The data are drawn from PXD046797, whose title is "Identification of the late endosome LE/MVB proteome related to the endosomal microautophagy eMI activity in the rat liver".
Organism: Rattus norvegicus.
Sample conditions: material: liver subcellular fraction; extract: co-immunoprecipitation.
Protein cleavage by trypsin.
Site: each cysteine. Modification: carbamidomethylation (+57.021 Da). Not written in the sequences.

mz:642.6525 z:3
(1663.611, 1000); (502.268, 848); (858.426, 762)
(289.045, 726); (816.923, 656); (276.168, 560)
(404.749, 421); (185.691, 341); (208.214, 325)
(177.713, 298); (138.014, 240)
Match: M[Oxidation]KDLHLGEQDLQPETR, possible
Fragment matches: y2 276.17 | y4 502.27 | y7 858.43